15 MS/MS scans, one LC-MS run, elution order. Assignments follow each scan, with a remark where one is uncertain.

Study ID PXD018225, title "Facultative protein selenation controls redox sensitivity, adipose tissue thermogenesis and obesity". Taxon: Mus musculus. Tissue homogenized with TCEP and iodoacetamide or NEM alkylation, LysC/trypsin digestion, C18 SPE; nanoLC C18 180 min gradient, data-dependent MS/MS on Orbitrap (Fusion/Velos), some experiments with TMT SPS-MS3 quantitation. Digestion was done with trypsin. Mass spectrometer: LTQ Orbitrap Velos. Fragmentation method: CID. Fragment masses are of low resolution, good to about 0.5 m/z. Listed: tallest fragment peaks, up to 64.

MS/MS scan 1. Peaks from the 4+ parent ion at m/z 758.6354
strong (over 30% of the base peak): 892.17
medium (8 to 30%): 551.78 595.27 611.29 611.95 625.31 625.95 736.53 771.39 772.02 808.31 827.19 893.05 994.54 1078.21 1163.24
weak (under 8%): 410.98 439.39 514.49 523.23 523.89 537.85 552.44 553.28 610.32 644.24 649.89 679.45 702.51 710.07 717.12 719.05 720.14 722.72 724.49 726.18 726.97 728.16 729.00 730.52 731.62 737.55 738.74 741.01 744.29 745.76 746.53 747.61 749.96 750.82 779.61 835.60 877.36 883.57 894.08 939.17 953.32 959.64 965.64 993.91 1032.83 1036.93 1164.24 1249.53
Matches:
* (tmt)-GEHGPP(ox)GPAGFP(ox)GAPGQNGEP(ox)GAK(tmt)GER | low, 60%
* (tmt)-GEHGPP(ox)GPAGFPGAP(ox)GQNGEP(ox)GAK(tmt)GER | very low, 10%
Identified fragments for the first candidate:
959.64 y7
835.60 y15(2+)
892.17 y16(2+)
595.27 y16(3+)
965.64 y17(2+)
1078.21 y20(2+)
1163.24 y22(2+)
808.31 y23(3+)
610.32 b4
877.36 b7
551.78 b10(2+)
1249.53 b11
625.31 b11(2+)
771.39 y13(2+) or y5-H2O
827.19 y24(3+) or y15-NH3(2+)

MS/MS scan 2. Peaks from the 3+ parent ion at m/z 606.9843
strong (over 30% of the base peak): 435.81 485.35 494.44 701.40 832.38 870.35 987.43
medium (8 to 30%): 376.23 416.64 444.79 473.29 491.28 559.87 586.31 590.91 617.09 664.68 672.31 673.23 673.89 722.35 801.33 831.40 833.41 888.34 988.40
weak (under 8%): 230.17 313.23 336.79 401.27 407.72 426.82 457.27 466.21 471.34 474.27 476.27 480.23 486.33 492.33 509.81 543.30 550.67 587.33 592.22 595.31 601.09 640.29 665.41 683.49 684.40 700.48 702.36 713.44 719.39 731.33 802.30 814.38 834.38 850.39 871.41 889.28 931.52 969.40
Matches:
* (tmt)-ANAGEESVMN(-nh3)LDK(tmt) | medium, 70%
Identified fragments:
376.23 y1
491.28 y2
701.40 y4
832.38 y5
416.64 y5(2+)
931.52 y6
466.21 y6(2+)
509.81 y7(2+)
543.30 b4
672.31 b5
801.33 b6
401.27 b6(2+)
888.34 b7
444.79 b7(2+)
987.43 b8
494.44 b8(2+)
559.87 b9(2+)
664.68 b11(2+)
722.35 b12(2+)
473.29 y2-H2O
586.31 y3-H2O
814.38 y5-H2O
870.35 b7-H2O
435.81 b7-H2O(2+)
969.40 b8-H2O
485.35 b8-H2O(2+)
492.33 y2 iso1
702.36 y4 iso1
802.30 b6 iso1
833.41 y5 iso1
871.41 b7-H2O iso1
889.28 b7 iso1
988.40 b8 iso1

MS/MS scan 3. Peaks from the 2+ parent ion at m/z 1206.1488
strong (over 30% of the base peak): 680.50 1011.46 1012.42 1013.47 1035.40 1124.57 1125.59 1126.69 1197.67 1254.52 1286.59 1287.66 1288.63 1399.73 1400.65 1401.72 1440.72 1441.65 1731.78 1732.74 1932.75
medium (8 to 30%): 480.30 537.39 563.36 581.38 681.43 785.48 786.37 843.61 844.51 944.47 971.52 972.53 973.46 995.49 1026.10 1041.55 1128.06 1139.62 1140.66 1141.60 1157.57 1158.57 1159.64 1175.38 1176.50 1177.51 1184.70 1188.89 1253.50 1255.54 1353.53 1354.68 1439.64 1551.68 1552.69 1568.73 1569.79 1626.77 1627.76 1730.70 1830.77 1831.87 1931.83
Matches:
* (tmt)-LHTVYQSVELPETHQ(deam)MLR | medium, 70%
* (tmt)-LHTVYQ(deam)SVELPETHQMLR | very low, 15%
Identified fragments for the first candidate:
786.37 y6
1012.42 y8
1125.59 y9
1254.52 y10
1353.53 y11
1440.72 y12
1568.73 y13
1731.78 y14
1830.77 y15
1931.83 y16
1035.40 y17(2+)
480.30 b2
581.38 b3
680.50 b4
843.61 b5
971.52 b6
1157.57 b8
1286.59 b9
1399.73 b10
995.49 y8-NH3
1551.68 y13-NH3
1026.10 y17-H2O(2+)
1041.55 b7-NH3
1139.62 b8-H2O
563.36 b3-H2O or y9(2+)
681.43 b4 iso1
1013.47 y8 iso1
1126.69 y9 iso1
1255.54 y10 iso1
1354.68 y11 iso1
1552.69 y13-NH3 iso1
1569.79 y13 iso1
1732.74 y14 iso1

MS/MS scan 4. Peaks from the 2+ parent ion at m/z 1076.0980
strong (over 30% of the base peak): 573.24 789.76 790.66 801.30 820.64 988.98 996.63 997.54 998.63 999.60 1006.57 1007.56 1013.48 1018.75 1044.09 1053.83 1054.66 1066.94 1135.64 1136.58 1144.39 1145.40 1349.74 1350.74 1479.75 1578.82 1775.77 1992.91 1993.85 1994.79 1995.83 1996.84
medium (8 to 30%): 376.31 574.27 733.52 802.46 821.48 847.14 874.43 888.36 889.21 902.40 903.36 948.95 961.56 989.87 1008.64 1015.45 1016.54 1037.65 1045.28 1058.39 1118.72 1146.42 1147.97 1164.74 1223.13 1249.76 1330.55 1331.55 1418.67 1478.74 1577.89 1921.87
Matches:
* (tmt)-C(nem)DVETLEWSK(tmt)K(tmt) via the M+1 peak | high, 99%
Identified fragments:
376.31 y1
733.52 y2
820.64 y3
1006.57 y4
1135.64 y5
1349.74 y7
1478.74 y8
1577.89 y9
847.14 y10(2+)
573.24 b2
801.30 b4
902.40 b5
1015.45 b6
1144.39 b7
1330.55 b8
574.27 b2 iso1
821.48 y3 iso1
903.36 b5 iso1

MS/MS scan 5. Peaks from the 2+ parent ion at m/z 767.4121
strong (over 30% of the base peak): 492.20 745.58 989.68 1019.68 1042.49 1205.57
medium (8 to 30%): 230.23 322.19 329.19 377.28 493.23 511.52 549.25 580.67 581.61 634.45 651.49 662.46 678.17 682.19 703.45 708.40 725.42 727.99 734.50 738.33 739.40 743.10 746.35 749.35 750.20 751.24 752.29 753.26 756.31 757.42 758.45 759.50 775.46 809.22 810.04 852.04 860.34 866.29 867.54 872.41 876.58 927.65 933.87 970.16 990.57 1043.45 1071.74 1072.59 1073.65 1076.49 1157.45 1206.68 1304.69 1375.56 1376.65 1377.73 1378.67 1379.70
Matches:
* (tmt)-FDGILTE(me)GEGPR | fairly high, 85%
Identified fragments:
329.19 y3
872.41 y8
1042.49 y10
1157.45 y11
377.28 b1
492.20 b2
549.25 b3
662.46 b4
775.46 b5
876.58 b6
1019.68 b7
1076.49 b8
1205.57 b9
758.45 precursor-H2O(2+)
493.23 b2 iso1
1043.45 y10 iso1
1206.68 b9 iso1

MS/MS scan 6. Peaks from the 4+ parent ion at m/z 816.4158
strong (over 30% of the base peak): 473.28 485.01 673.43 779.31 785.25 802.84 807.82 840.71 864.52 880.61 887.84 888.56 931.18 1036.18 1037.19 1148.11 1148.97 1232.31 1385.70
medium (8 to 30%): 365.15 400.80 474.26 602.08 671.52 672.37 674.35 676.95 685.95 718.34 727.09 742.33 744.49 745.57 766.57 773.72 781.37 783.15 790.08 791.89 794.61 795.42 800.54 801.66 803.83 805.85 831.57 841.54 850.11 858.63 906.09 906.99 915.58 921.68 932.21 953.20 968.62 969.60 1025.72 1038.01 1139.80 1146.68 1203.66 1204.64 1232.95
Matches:
* (tmt)-K(tmt)AAAPAPEEEMDEC(nem)EQALAAEPK(tmt) with a sodium ion in place of a proton (+21.982 Da) (unlocalised) | fairly high, 90%
Identified fragments:
473.28 y2
673.43 y4
744.49 y5
783.15 y11(2+)
840.71 y12(2+)
906.09 y13(2+)
1148.11 y17(2+)
1232.31 y19(2+)
800.54 b4
400.80 b4(2+)
968.62 b6
485.01 b6(2+)
727.09 b10(2+)
850.11 b12(2+)
1203.66 b17(2+)
831.57 y12-H2O(2+)
880.61 b5-NH3
674.35 y4 iso1

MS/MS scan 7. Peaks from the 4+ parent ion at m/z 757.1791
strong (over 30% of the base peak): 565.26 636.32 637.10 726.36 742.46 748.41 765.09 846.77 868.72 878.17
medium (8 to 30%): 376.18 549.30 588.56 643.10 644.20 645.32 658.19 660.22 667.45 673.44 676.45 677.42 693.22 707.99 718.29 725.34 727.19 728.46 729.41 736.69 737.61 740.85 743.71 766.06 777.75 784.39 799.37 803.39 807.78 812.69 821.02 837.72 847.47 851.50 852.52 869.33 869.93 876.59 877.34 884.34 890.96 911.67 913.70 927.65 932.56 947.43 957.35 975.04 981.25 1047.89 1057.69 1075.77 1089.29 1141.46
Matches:
* (tmt)-VYLAPDGTSAEYGSIPVDINK(tmt)K(tmt) via the M+1 peak | medium, 80%
Identified fragments:
376.18 y1
847.47 y3
1075.77 y5
636.32 y7(2+)
736.69 y9(2+)
765.09 y10(2+)
846.77 y11(2+)
676.45 b4
667.45 b11(2+)
821.02 b14(2+)
1057.69 y5-H2O
868.72 b15-H2O(2+)

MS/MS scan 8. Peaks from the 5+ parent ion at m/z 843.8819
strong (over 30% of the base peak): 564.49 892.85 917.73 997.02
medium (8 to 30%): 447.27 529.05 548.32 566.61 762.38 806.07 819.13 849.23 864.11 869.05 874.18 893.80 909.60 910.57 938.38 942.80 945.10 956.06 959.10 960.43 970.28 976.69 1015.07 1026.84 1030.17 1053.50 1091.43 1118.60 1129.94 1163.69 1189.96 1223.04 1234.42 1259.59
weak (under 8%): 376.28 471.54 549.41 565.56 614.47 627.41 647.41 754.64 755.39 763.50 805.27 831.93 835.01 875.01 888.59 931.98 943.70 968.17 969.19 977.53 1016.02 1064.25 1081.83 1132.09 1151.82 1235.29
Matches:
* (tmt)-IFHVTDNAVIK(tmt)PGTPLYAAHFRPGQYVDVTAK(tmt) via the M+2 peak | fairly high, 95%
Identified fragments:
376.28 y1
447.27 y2
548.32 y3
647.41 y4
762.38 y5
874.18 y13(2+)
909.60 y14(2+)
945.10 y15(2+)
1026.84 y16(2+)
1259.59 y21(2+)
959.10 y22(3+)
997.02 y23(3+)
1053.50 y25(3+)
1091.43 y26(3+)
1129.94 y27(3+)
627.41 b3
529.05 b7(2+)
564.49 b8(2+)
849.23 b11(2+)
976.69 b14(2+)
1081.83 b16(2+)
1234.42 b19(2+)
869.05 b20(3+)
917.73 b21(3+)
1118.60 b26(3+)
549.41 y3 iso1

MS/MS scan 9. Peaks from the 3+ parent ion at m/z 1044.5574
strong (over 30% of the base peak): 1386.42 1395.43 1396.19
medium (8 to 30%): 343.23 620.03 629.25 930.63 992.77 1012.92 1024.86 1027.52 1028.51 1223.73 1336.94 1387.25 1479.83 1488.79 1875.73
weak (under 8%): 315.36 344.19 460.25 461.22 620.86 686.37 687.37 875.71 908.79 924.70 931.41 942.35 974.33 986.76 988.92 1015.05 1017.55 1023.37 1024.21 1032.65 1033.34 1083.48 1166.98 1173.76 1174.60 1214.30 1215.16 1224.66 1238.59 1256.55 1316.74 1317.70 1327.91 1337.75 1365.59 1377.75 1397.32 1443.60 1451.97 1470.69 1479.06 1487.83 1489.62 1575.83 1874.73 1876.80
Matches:
* (tmt)-IPMDIMEQQ(deam)PFLSDNK(tmt)PLDRER | very low, 35%
* (tmt)-IPMDIMEQ(deam)QPFLSDNK(tmt)PLDRER | very low, 25%
* (tmt)-IPMDIMEQQPFLSDN(deam)K(tmt)PLDRER | very low, 10%
Identified fragments for the first candidate:
460.25 y3
629.25 y8(2+)
908.79 y13(2+)
1223.73 y18(2+)
1395.43 y21(2+)
343.23 b1
686.37 b4
1316.74 b9
1875.73 b14
1336.94 b19(2+)
620.03 y8-H2O(2+)
1386.42 y21-H2O(2+)
930.63 b6 or y21(3+)
461.22 y3 iso1
1876.80 b14 iso1

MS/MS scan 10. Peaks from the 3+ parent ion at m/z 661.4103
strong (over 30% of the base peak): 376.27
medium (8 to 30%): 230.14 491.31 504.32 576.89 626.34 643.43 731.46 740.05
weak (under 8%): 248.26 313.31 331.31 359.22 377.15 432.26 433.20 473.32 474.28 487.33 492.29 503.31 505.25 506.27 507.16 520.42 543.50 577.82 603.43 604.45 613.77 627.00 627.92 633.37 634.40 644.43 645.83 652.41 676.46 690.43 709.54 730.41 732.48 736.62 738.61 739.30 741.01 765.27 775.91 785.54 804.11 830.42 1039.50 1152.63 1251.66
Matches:
* (tmt)-SIITLD(-h2o)GGALVQVQK(tmt) | medium, 75%
* (tmt)-SIIT(-h2o)LDGGALVQVQK(tmt) | very low, 5%
Identified fragments for the first candidate:
376.27 y1
504.32 y2
603.43 y3
731.46 y4
830.42 y5
1039.50 b9
520.42 b9(2+)
1152.63 b10
576.89 b10(2+)
1251.66 b11
690.43 b12(2+)
740.05 b13(2+)
359.22 y1-NH3
626.34 b11(2+) or b4-H2O
377.15 y1 iso1
505.25 y2 iso1
732.48 y4 iso1

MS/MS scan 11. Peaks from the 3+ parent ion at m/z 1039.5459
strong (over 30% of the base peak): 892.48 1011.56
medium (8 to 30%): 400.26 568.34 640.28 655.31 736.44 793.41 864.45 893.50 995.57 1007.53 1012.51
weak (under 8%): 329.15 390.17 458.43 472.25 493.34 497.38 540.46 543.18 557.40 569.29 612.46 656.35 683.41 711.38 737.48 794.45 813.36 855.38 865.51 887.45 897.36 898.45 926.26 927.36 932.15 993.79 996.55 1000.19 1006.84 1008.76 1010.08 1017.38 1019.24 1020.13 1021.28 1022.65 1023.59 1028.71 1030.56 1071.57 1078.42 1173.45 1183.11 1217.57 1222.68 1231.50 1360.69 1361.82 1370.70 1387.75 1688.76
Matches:
* (tmt)-IDVPQ(deam)DLEDDLTATPLSHATVPQSPAR | low, 60%
* (tmt)-IDVPQDLEDDLTATPLSHATVPQSPAR via the M+1 peak | very low, 10%
Identified fragments for the first candidate:
655.31 y6
855.38 y8
1360.69 y13
458.43 b2
557.40 b3
1011.56 b7
1370.70 b10
1231.50 b21(2+)
736.44 y7-H2O
656.35 y6 iso1
737.48 y7-H2O iso1
1012.51 b7 iso1
1361.82 y13 iso1

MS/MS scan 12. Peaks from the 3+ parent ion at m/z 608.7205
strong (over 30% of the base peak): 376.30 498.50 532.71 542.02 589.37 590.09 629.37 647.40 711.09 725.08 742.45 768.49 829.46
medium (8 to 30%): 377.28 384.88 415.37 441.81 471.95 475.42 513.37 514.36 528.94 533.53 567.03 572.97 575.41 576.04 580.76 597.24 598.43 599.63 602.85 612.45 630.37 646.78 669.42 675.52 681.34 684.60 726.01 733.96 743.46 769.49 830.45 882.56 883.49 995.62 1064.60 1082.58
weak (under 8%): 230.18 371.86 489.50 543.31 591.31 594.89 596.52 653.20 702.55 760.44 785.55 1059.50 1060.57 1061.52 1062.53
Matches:
* (tmt)-LGLVGVNLSLD(-h2o)GVK(tmt) | low, 55%
* (tmt)-LGLVGVNLS(-h2o)LDGVK(tmt) | very low, 20%
Identified fragments for the first candidate:
376.30 y1
475.42 y2
629.37 y4
742.45 y5
371.86 y5(2+)
829.46 y6
415.37 y6(2+)
471.95 y7(2+)
528.94 y8(2+)
513.37 b3
612.45 b4
669.42 b5
768.49 b6
882.56 b7
441.81 b7(2+)
995.62 b8
498.50 b8(2+)
1082.58 b9
542.02 b9(2+)
675.52 b12(2+)
725.08 b13(2+)
514.36 y3-H2O
489.50 b8-H2O(2+)
589.37 b10-H2O(2+)
602.85 precursor-H2O(3+)
377.28 y1 iso1
630.37 y4 iso1
743.46 y5 iso1
769.49 b6 iso1
830.45 y6 iso1
883.49 b7 iso1

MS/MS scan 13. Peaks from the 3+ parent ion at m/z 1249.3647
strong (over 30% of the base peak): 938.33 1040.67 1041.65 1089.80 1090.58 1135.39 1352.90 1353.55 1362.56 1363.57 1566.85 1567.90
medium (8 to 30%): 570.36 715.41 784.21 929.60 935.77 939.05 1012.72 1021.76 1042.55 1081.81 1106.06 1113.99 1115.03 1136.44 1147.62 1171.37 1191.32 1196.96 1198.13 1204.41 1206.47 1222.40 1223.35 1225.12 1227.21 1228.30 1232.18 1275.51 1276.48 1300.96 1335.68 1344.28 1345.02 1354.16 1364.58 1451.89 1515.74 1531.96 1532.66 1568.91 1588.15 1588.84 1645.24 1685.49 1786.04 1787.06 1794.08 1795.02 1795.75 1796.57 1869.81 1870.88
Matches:
* (tmt)-NLILK(tmt)PGGSLDGMDMLQNFLQREPNQK(tmt) via the M+2 peak | very low, 35%
* (tmt)-NLILK(tmt)PGGSLDGMDMLQN(deam)FLQREPNQK(tmt) via the M+1 peak | very low, 20%
* (tmt)-NLILK(tmt)PGGSLDGMDMLQ(deam)NFLQREPNQK(tmt) via the M+1 peak | very low, 15%
* (tmt)-NLILK(tmt)PGGSLDGMDMLQNFLQ(deam)REPNQK(tmt) via the M+1 peak | very low, 15%
Identified fragments for the first candidate:
715.41 y4
938.33 y13(2+)
1089.80 y16(2+)
1275.51 y20(2+)
1352.90 y22(2+)
1588.15 y24(2+)
570.36 b3
1040.67 b5
1451.89 b10
1566.85 b11
784.21 b11(2+)
935.77 b14(2+)
1515.74 b23(2+)
1012.72 a5
1041.65 b5 iso1

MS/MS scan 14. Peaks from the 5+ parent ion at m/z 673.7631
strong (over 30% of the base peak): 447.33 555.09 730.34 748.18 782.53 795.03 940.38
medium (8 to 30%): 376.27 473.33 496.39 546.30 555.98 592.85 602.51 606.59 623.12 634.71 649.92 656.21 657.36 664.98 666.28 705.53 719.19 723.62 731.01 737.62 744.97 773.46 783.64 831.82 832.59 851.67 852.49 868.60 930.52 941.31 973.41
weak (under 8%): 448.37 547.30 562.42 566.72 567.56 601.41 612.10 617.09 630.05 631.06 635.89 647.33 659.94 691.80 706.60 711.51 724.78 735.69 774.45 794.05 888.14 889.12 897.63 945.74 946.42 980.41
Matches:
* (tmt)-EQFK(tmt)PDMTQVLDC(nem)IFSHSQVAK(tmt) via the M+1 peak | high, 98%
Identified fragments:
376.27 y1
447.33 y2
546.30 y3
737.62 y10(2+)
795.03 y11(2+)
851.67 y12(2+)
496.39 b4(2+)
602.51 b6(2+)
782.53 b9(2+)
868.60 b17(3+)
940.38 b19(3+)
973.41 b20(3+) or b4-H2O
448.37 y2 iso1
547.30 y3 iso1

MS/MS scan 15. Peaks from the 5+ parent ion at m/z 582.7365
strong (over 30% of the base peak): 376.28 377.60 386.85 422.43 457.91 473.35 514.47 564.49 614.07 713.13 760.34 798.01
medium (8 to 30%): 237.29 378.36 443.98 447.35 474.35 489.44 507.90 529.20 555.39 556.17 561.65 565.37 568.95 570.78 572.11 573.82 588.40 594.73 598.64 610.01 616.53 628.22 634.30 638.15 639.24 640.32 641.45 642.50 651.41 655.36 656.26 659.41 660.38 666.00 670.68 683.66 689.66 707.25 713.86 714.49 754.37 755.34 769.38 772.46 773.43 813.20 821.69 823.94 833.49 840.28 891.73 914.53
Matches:
* (tmt)-GAITSIAALDDPQSIVLQLGQDPK(tmt) via the M+1 peak | high, 98%
Identified fragments:
376.28 y1
473.35 y2
588.40 y3
564.49 y8(2+)
614.07 y9(2+)
659.41 b5
772.46 b6
422.43 b7(2+)
914.53 b8
891.73 b16(2+)
641.45 b5-H2O
474.35 y2 iso1
642.50 b5-H2O iso1